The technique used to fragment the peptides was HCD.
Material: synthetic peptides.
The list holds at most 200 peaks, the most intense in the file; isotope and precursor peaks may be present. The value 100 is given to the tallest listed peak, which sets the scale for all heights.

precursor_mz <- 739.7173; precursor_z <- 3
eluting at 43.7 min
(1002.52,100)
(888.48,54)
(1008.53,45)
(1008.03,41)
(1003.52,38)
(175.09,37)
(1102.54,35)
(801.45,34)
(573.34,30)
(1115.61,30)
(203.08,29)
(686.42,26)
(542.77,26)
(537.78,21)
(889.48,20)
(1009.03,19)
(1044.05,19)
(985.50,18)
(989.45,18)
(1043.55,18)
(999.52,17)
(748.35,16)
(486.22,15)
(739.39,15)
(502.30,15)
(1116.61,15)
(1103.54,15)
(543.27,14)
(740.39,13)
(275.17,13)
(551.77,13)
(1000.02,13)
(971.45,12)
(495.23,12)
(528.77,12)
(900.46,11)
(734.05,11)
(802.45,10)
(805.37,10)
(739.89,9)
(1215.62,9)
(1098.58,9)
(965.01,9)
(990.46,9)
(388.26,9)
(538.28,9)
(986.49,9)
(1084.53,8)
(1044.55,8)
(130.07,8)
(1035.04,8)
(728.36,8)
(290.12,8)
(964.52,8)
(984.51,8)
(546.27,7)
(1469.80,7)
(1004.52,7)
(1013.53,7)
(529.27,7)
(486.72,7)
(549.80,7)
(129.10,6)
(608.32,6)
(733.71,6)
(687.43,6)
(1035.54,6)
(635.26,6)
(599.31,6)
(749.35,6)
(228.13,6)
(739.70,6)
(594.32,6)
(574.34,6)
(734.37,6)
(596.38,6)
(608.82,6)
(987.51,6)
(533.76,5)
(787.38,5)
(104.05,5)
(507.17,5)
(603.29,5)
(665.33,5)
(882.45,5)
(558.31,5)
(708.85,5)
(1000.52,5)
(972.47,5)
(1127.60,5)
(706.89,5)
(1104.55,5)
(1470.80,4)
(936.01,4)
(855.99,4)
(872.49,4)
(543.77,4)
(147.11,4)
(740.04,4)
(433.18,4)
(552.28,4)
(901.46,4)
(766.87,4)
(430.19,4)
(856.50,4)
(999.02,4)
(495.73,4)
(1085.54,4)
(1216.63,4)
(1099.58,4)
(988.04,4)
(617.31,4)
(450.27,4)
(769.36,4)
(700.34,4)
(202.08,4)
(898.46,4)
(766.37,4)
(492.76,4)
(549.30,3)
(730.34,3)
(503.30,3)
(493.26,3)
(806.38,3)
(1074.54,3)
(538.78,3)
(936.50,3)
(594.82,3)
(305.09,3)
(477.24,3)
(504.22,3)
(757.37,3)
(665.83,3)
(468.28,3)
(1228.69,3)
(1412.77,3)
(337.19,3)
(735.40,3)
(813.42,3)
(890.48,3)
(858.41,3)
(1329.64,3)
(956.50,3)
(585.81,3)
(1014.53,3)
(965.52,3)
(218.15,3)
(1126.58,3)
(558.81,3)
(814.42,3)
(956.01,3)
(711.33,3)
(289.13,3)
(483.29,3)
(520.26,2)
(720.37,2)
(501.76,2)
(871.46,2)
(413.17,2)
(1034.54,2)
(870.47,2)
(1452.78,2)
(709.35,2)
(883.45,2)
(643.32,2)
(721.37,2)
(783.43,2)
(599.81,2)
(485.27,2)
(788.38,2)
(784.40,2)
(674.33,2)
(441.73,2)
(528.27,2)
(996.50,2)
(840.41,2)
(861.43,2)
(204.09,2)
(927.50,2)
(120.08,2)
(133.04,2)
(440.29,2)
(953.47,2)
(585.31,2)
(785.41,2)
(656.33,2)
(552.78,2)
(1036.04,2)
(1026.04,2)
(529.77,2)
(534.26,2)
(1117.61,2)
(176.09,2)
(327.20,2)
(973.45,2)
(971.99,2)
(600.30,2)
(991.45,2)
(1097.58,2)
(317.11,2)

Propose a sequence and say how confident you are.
{"MASGC(+57.02)KIGPSILNSDLANLGAK": "99%"}

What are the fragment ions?
104.05 immonium M, 129.10 y1-H2O, 133.04 immonium C(cam), 147.11 y1, 175.09 a2, 176.09 a2 isotope, 202.08 int(NS), 203.08 b2, 204.09 b2 isotope, 218.15 y2, 228.13 int(LN), 275.17 y3, 289.13 int(C(+57.02)K), 290.12 b3, 305.09 int(SGC(+57.02)), 317.11 int(NSD), 388.26 y4, 430.19 int(LNSD), 433.18 int(SGC(+57.02)K), 485.27 y5-NH3, 486.22 b10-H2O++, 486.72 b10-H2O++ isotope, 492.76 y10-H2O++, 493.26 y10-H2O++ isotope, 495.23 b10++, 495.73 b10++ isotope, 501.76 y10++, 502.30 y5, 503.30 y5 isotope, 507.17 b5, 542.77 b11-H2O++, 543.27 b11-H2O++ isotope, 543.77 b11-H2O++ 2nd isotope, 549.30 y11-H2O++, 549.80 y11-NH3++, 551.77 b11++, 552.28 b11++ isotope, 552.78 b11++ 2nd isotope, 558.31 y11++, 558.81 y11++ isotope, 573.34 y6, 574.34 y6 isotope, 599.31 b12-H2O++, 599.81 b12-H2O++ isotope, 608.32 b12++, 608.82 b12++ isotope, 635.26 b6, 656.33 b13-H2O++, 665.33 b13++, 665.83 b13++ isotope, 686.42 y7, 687.43 y7 isotope, 700.34 b14-NH3++, 706.89 y14++, 708.85 b14++, 709.35 b14++ isotope, 730.34 b7-H2O, 733.71 precursor-H2O+++, 734.05 precursor-NH3+++, 735.40 y15++, 748.35 b7, 749.35 b7 isotope, 766.37 b15++, 766.87 b15++ isotope, 783.43 y8-H2O, 801.45 y8, 802.45 y8 isotope, 805.37 b8, 806.38 b8 isotope, 855.99 y17++, 870.47 y9-H2O, 871.46 y9-NH3, 888.48 y9, 889.48 y9 isotope, 890.48 y9 2nd isotope, 927.50 y18-NH3++, 936.01 y18++, 956.01 y19-NH3++, 956.50 y19-NH3++ isotope, 964.52 y19++, 965.01 y19++ isotope, 965.52 y19++ 2nd isotope, 971.45 b10-H2O, 971.99 b19++, 984.51 y10-H2O, 985.50 y10-NH3, 989.45 b10, 990.46 b10 isotope, 991.45 b10 2nd isotope, 999.02 y20-H2O++, 999.52 y20-NH3++, 1000.02 y20-NH3++ isotope, 1000.52 y20-NH3++ 2nd isotope, 1002.52 y10, 1003.52 y10 isotope, 1004.52 y10 2nd isotope, 1008.03 y20++, 1008.53 y20++ isotope, 1009.03 y20++ 2nd isotope, 1034.54 y21-H2O++, 1035.04 y21-NH3++, 1035.54 y21-NH3++ isotope, 1036.04 y21-NH3++ 2nd isotope, 1043.55 y21++, 1044.05 y21++ isotope, 1044.55 y21++ 2nd isotope, 1074.54 a11, 1084.53 b11-H2O, 1085.54 b11-H2O isotope, 1097.58 y11-H2O, 1098.58 y11-NH3, 1099.58 y11-NH3 isotope, 1102.54 b11, 1103.54 b11 isotope, 1104.55 b11 2nd isotope, 1115.61 y11, 1116.61 y11 isotope, 1117.61 y11 2nd isotope, 1215.62 b12, 1216.63 b12 isotope, 1228.69 y12, 1412.77 y14, 1452.78 y15-NH3, 1469.80 y15, 1470.80 y15 isotope

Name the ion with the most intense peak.
m/z 1002.52 is y10: the last 10 residues (NSDLANLGAK), charge 1+.

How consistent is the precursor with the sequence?
Error in ppm: +0.3 (calculated m/z 739.7171).